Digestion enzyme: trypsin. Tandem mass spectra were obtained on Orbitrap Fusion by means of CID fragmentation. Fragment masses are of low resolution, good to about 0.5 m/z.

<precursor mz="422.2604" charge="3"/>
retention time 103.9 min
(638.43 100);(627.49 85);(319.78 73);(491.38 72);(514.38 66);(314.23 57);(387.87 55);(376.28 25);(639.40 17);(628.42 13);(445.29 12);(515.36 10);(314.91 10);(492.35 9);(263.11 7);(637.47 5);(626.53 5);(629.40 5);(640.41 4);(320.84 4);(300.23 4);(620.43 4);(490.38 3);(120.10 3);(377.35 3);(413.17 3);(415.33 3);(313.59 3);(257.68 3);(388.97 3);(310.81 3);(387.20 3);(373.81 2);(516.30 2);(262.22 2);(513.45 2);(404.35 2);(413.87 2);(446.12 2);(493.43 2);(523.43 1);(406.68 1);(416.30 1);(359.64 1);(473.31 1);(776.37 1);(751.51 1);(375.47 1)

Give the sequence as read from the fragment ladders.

With a charge of 3+, the precursor at m/z 422.2604 amounts to 1263.759 Da as a neutral molecule.

From a start of water plus a proton (19.018), the y ions read from the C-terminal end:
y1 376.28: +357.26 = K(+229.16)
y2 491.38: +115.10 = D
y3 638.43: +147.05 = F
y4 751.51: +113.08 = L/I
Going from the last y ion to the whole peptide (MH+): 513.26 = a gap that fits F + H, or H + M(+15.99), or Q + R, after taking off the terminal +229.16 (order open)

b series, reading in from the N-terminus, initial value a proton (1.007):
b2 415.33: +414.32 = a gap that fits A + N, or G + Q, after taking off the terminal +229.16 (order open)
b3 514.38: +99.05 = V
b4 627.49: +113.11 = L/I
The whole peptide (MH+ - H2O) lies 619.27 above the last b ion, matching a gap, left open

Sequence with mass gaps: [gap 414.32]VLFDK(+229.16). Mass does not tell L from I, so L stands for either.

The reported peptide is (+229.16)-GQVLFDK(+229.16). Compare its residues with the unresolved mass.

Gap 414.32 -> (+229.16)-GQ (414.243)
The peptide's calculated mass is 1263.759 Da.

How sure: 0.99
Matched peaks:
y1	376.28
y2	491.38
y3	638.43
y3²⁺	319.78
y4	751.51
b2	415.33
b3	514.38
b4	627.49
b4²⁺	314.23
b5²⁺	387.87
b6²⁺	445.29
y3-H2O	620.43
imm F	120.10
y1 13C	377.35
y2 13C	492.35
b3 13C	515.36
b4 13C	628.42
y3 13C	639.40